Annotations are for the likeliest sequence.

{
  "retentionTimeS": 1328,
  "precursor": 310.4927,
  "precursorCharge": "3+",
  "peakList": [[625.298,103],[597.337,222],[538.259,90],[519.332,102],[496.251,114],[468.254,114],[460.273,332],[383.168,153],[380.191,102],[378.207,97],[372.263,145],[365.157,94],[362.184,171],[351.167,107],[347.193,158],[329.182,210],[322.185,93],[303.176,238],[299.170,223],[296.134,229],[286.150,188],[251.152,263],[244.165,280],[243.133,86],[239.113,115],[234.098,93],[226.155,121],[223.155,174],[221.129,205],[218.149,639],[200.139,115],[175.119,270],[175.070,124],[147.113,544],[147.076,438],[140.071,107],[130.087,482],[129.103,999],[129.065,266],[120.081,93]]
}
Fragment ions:
* 147.113 = y(1)
* 218.149 = y(2)
* 347.193 = y(3)
* 460.273 = y(4)
* 597.337 = y(5)
* 299.170 = y(5)^2+
* 378.207 = y(7)^2+
* 175.070 = b(2)
* 129.103 = y(1)-18
* 130.087 = y(1)-17
* 200.139 = y(2)-18
* 329.182 = y(3)-18
* 147.076 = a(2)
* 296.134 = GTH internal
* 362.184 = HLE-18 internal
* 380.191 = HLE internal
* 383.168 = SGTH internal
Peptide: SSGTHLEAK
P(correct): 0.99
Modifications: none
Formula: C38H64N12O15
Monoisotopic mass: 928.4614 Da
Intensity explained: 60%
Bond coverage: 6 of 8
Observed mass: 928.456 Da

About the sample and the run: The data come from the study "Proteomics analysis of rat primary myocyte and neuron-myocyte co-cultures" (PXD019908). Sample: Rattus norvegicus. Experimental condition: material: neonatal cardiomyocyte and sympathetic neuron co-culture cells; treatment: co-culture with sympathetic stellate neurons. The proteins were cleaved with trypsin. Mass spectrometer used: Q Exactive.